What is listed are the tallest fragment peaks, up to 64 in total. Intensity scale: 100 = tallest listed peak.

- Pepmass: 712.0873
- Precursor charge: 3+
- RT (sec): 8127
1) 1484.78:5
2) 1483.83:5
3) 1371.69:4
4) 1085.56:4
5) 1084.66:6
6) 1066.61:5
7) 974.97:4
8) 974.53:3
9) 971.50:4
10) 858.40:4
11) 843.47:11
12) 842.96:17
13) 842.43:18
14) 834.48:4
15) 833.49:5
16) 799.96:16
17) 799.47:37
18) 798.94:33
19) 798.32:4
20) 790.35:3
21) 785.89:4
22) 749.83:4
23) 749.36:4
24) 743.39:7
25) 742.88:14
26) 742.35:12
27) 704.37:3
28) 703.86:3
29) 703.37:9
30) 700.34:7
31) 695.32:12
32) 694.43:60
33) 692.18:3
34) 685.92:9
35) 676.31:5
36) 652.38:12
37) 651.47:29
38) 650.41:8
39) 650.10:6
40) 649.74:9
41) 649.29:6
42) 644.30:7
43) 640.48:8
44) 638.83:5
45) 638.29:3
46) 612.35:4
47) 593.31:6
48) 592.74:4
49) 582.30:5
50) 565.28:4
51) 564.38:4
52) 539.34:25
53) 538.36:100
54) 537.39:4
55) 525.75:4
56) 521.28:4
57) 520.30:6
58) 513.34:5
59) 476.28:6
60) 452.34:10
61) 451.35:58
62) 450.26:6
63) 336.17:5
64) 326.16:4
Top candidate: SVPLAATSMLITQGLISK[TMTpro] (confidence 99%)
PTMs: a TMTpro tag on K18
Molecular formula: C89[13C]7H169N21[15N]2O28S
Calculated monoisotopic mass: 2133.2404 Da
Error: -0.1 ppm
Backbone bonds with an ion: 10 of 17
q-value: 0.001
Neutral mass: 2133.240 Da
Residues whose order the peaks leave open: S1-V2, P3-T7, S8-M9, Q13-G14
Interpreted peaks: b5-H2O+ (450.26) | y1+ (451.35) | y1+ isotope (452.34) | y2-H2O+ (520.30) | y2+ (538.36) | b12++ (593.31) | a7+ (612.35) | b7+ (640.48) | y3+ (651.47) | y3+ isotope (652.38) | b14++ (685.92) | b15++ (742.88) | b16++ or y12++ (798.94) | b17++ (842.43) | b9+ (858.40) | b10+ (971.50) | y16++ (974.53) | b11-H2O+ (1066.61) | b11+ (1084.66) | b11+ isotope (1085.56) | b15+ (1483.83) | b15+ isotope (1484.78)

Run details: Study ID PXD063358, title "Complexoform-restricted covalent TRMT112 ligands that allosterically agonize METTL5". Sample source (organism): Homo sapiens. Sample details: strain: Ramos; material: cells; extract: streptavidin enrichment of probe-labelled proteins (protein-directed ABPP); method: TMT multiplex, MS3, Orbitrap; multiplexed conditions: DMSO or competitors FWG-1A, FWG-1B, FWG-2A, FWG-2B (50 µM, 3 h) followed by alkyne probes FWG-3A, FWG-3B, FWG-4A, FWG-4B (10 µM, 1 h); fraction: 01. Cleavage enzyme: trypsin. Spectra were acquired by CID fragmentation. Fragments were measured at unit resolution, so match them within 0.5 m/z.